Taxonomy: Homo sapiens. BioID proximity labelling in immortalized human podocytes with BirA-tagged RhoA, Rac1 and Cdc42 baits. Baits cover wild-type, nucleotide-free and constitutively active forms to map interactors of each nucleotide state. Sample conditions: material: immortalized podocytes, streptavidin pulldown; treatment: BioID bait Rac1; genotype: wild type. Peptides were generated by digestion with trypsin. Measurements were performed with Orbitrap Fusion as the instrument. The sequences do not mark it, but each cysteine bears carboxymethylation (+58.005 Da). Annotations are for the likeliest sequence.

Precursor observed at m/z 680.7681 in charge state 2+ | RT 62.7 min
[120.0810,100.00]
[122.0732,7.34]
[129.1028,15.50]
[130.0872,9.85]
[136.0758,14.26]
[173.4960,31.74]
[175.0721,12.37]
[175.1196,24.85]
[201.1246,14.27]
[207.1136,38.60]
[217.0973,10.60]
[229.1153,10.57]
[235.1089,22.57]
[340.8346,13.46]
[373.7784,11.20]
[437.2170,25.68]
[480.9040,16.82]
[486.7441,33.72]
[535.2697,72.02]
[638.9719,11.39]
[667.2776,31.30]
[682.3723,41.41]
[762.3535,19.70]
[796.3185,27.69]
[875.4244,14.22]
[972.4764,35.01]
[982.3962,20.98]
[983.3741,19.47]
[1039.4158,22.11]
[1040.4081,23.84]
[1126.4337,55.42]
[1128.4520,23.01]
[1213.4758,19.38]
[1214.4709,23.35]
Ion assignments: [(120.0810, "imm. F"), (175.0721, "SS internal"), (175.1196, "y1"), (207.1136, "a2"), (217.0973, "b2-H2O"), (235.1089, "b2"), (437.2170, "y3"), (667.2776, "y5"), (796.3185, "y6"), (982.3962, "y8"), (1039.4158, "y9"), (1126.4337, "y10"), (1213.4758, "y11"), (1214.4709, "y11 13C")]
What it could be:
* FSSGGEEDDFDR, probability 0.99
Mods: none; Calculated monoisotopic mass: 1359.5215 Da; Mass error: +0.1 ppm; Intensity explained: 50%; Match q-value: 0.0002; Protein match: Actin-binding LIM protein 3 (ABLIM3, O94929); Protein positions: 502-513; Measured neutral mass: 1359.522 Da; Order not shown by the fragments: G5-E6, F10-D11